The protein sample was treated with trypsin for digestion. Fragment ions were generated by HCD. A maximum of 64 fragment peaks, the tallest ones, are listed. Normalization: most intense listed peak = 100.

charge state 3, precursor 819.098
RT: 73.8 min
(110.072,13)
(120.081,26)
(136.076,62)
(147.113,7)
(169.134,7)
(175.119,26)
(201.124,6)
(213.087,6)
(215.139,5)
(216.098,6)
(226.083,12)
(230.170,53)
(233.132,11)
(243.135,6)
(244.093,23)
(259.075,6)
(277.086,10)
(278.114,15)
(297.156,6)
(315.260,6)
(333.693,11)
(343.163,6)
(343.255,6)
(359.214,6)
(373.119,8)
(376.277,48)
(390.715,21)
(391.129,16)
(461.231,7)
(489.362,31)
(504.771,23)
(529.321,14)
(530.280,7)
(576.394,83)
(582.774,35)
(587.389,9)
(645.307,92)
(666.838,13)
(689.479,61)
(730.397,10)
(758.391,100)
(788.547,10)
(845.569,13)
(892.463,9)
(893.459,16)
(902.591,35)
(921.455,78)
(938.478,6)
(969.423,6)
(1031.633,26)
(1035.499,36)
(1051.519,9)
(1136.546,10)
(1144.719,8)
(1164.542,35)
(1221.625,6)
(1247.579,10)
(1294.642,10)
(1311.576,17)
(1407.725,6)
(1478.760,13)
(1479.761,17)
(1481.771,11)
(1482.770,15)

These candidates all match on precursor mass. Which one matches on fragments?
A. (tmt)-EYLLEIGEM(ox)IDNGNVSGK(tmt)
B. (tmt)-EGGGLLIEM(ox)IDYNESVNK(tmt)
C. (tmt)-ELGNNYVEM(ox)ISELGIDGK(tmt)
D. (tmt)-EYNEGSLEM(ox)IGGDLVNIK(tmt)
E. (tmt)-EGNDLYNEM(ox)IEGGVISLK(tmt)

E; (tmt)-EGNDLYNEM(ox)IEGGVISLK(tmt). b and y ion matches: 2 for A, 3 for B, 3 for C, 3 for D and 17 for E.

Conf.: 99%
Fragment assignments:
imm Y	136.076
internal IS	201.124
internal IE-CO	215.139
internal NE-CO	216.098
internal NE-H2O	226.083
whole tag	230.170
internal IE	243.135
internal NE	244.093
internal EM(ox)-H2O	259.075
internal EM(ox)	277.086
internal YN	278.114
internal NDL	343.163
b1	359.214
internal NEM(ox)-H2O	373.119
y1	376.277
internal NEM(ox)	391.129
y2	489.362
b3	530.280
y3	576.394
b4	645.307
y4	689.479
a5	730.397
b5	758.391
y5	788.547
y6	845.569
a6	893.459
y7	902.591
b6	921.455
y8	1031.633
b7	1035.499
a8	1136.546
y9	1144.719
b8	1164.542
b9-CH4SO	1247.579
b9	1311.576